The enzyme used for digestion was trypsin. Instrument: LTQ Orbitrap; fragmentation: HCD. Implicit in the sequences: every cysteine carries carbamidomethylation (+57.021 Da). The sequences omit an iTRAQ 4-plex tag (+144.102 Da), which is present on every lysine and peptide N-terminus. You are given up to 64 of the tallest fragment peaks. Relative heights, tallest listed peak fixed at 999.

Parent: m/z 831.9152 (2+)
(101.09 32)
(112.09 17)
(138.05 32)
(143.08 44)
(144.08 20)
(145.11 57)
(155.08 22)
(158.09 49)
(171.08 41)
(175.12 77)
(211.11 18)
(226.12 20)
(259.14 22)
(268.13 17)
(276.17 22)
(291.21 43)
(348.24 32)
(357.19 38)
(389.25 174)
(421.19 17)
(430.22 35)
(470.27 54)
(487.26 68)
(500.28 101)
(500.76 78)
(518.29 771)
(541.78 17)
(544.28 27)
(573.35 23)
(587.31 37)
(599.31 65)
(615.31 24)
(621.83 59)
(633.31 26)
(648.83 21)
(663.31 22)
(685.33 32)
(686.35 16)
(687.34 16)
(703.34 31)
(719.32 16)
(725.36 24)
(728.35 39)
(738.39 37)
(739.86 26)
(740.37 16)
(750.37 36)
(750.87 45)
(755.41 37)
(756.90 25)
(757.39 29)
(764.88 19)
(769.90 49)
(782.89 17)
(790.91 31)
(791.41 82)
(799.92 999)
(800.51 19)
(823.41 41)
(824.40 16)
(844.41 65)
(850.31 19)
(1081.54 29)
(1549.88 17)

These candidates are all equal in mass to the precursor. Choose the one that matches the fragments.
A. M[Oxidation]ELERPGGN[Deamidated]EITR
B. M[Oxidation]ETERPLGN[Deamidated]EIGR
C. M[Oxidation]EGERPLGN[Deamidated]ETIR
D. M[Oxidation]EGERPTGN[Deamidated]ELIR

Chosen: A (M[Oxidation]ELERPGGN[Deamidated]EITR).

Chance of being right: 99%
Fragment annotation:
- precursor-CH4SO++, 799.92
- y4, 518.29
- y3, 389.25
- y4-H2O, 500.28
- y9++, 500.76
- y1, 175.12
- b4-CH4SO, 599.31
- y8, 844.41
- y11++, 621.83
- tag ion, 145.11
- b3-CH4SO, 470.27
- y1-NH3, 158.09
- b2-CH4SO, 357.19
- b5-CH4SO, 755.41
- b11-H2O++, 685.33
- b9-CH4SO, 1081.54
- y5, 633.31
- y5-H2O, 615.31
- y2, 276.17
- b4, 663.31
- y2-NH3, 259.14
- b2, 421.19
- immonium R-NH3, 112.09
- y12++, 686.35